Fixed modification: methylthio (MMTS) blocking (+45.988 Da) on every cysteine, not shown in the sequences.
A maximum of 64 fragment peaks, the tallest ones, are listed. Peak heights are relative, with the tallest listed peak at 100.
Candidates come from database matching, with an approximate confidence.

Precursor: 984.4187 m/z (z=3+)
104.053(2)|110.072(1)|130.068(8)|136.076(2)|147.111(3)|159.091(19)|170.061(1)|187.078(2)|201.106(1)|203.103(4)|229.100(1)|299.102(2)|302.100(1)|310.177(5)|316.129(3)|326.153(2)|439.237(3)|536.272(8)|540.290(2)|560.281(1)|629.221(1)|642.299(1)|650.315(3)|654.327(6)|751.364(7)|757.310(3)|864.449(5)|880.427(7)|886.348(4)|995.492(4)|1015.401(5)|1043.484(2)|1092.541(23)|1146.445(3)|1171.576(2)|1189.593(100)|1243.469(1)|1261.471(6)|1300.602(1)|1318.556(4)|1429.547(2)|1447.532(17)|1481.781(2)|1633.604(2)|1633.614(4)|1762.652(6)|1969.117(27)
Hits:
- KPDDWDEEMDGEWEPPMITNPEYK (confidence 99%)
Modifications: none
Molecular formula: C130H183N29O46S2
Calculated mass: 2950.2313 Da
Intensity explained: 78%
Neutral mass: 2950.234 Da
Residues the ladder does not order: K1-D6, G11-E12, P21-E22
Peak assignments:
104.053(2) M immonium|110.072(1) unknown|130.068(8) unknown|136.076(2) Y immonium|147.111(3) y(1)|159.091(19) W immonium|170.061(1) unknown|187.078(2) unknown|201.106(1) int PM-CO|203.103(4) unknown|229.100(1) int PM|299.102(2) unknown|302.100(1) int DGE|310.177(5) y(2)|316.129(3) int EW|326.153(2) int PPM|439.237(3) int PPMI|536.272(8) y(4)|540.290(2) int PPMIT|560.281(1) unknown|629.221(1) int PDDWD|642.299(1) unknown|650.315(3) y(5)|654.327(6) int PPMITN|751.364(7) y(6)|757.310(3) b(6)|864.449(5) y(7)|880.427(7) unknown|886.348(4) unknown|995.492(4) y(8)|1015.401(5) b(8)|1043.484(2) unknown|1092.541(23) y(9)|1146.445(3) b(9)|1171.576(2) y(10)-H2O|1189.593(100) y(10)|1243.469(1) b(10)-H2O|1261.471(6) b(10)|1300.602(1) unknown|1318.556(4) unknown|1429.547(2) unknown|1447.532(17) b(12)|1481.781(2) unknown|1633.604(2) unknown|1633.614(4) b(13)|1762.652(6) b(14)|1969.117(27) unknown

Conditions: The sample analysed here came from Acipenser baerii. Proteins were digested with trypsin. Acquisition was done on Orbitrap Exploris 480.